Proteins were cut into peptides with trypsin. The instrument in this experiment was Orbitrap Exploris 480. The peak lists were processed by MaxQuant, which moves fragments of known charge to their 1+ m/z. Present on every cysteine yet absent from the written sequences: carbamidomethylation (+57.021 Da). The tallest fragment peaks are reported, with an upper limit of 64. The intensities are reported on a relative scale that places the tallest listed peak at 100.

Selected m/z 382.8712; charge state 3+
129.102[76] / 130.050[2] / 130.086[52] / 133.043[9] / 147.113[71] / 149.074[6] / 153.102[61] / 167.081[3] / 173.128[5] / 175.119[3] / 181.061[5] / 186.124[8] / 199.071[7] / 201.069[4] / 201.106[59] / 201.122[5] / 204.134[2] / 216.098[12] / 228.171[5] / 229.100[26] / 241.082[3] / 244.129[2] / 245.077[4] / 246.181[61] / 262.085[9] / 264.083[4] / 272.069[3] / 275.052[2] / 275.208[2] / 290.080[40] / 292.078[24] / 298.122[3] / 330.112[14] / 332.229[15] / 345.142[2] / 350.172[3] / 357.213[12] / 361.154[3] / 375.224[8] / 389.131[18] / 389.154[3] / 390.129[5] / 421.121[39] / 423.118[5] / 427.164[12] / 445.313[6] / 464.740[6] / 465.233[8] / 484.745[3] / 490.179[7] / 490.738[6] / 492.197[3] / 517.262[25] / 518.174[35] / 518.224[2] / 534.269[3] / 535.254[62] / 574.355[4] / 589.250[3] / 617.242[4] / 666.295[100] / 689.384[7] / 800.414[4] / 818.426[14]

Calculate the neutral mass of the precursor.
Using (m/z − 1.00728) × 3, the mass is 1145.592 Da.

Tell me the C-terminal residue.
K, that is, lysine.

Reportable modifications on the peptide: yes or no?
Yes. Present: deamidation on N5.

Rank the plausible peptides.
ISQEN(+0.98)EIGKK
How sure: high

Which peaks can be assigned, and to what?
ion	m/z
y1-H2O	129.102
y1	147.113
y1-NH3	130.086
y9^2	517.262
y3	332.229
y7	818.426
y8-NH3^2	465.233
y6	689.384
y4	445.313
y8-H2O^2	464.740
a2	173.128
b2	201.122
y7-H2O	800.414
y5	574.355
internal-SQE	345.142
y2	275.208

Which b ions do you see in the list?
b2.